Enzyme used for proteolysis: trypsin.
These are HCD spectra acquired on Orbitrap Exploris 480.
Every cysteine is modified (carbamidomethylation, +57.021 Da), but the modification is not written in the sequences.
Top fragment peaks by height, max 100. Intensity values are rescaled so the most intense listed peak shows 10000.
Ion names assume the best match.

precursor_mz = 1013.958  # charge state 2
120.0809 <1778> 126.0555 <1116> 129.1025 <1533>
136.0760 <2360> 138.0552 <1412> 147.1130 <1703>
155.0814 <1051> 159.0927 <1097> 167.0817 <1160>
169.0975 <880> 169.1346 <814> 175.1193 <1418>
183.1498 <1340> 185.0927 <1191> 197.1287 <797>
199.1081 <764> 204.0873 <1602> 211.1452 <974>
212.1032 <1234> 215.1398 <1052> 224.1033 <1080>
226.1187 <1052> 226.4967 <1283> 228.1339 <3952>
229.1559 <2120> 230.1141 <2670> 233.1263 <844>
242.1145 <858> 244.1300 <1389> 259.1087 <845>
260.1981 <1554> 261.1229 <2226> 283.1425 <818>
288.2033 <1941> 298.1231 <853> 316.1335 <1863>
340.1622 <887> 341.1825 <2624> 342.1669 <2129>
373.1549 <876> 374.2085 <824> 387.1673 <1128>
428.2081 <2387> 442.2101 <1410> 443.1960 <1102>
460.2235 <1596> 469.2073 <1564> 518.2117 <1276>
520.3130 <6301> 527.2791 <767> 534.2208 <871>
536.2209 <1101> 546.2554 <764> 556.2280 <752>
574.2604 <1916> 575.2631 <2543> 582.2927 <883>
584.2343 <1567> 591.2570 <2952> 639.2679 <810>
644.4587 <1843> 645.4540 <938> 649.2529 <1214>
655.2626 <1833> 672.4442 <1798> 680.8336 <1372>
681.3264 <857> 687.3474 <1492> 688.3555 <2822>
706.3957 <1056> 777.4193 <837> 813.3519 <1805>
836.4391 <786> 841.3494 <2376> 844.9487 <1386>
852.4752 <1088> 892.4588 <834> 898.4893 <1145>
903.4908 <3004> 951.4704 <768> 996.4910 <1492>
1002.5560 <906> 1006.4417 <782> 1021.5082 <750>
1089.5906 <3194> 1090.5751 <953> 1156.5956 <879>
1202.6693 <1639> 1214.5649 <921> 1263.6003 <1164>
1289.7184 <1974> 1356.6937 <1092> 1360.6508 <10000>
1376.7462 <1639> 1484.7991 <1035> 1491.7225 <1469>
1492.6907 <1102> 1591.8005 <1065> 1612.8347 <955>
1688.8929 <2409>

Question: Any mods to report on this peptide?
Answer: No, nothing to report.

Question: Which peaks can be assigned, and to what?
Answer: 147.1130 is y1; 260.1981 is y2; 520.3130 is y4; 706.3957 is y5; 777.4193 is y6; 892.4588 is y7; 1021.5082 is y8; 1263.6003 is y11; 1360.6508 is y12; 680.8336 is y12^2; 1491.7225 is y13; 536.2209 is b5; 129.1025 is y1-H2O; 387.1673 is b4-H2O; 518.2117 is b5-H2O; 649.2529 is b6-H2O; 212.1032 is internal-PGG; 224.1033 is internal-GPS-H2O; 242.1145 is internal-GPS; 298.1231 is internal-PSM-H2O; 316.1335 is internal-PSM; 340.1622 is internal-PGGQ; 373.1549 is internal-DAW; 374.2085 is internal-PYI; 469.2073 is internal-PGGQE; 584.2343 is internal-PGGQED; 136.0760 is imm Y; 159.0927 is imm W

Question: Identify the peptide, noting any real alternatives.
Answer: YGPSMMPGGQEDAWPYIK
Confidence in the match: 0.99

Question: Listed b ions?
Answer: b5.

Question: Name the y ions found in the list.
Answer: y1, y2, y4, y5, y6, y7, y8, y11, y12 and y13.

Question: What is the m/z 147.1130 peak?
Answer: m/z 147.1130 is due to y1, that is, the last residue (K), charge 1+.

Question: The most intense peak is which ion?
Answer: The m/z 1360.6508 peak is y12, meaning the last 12 residues (PGGQEDAWPYIK), charge 1+.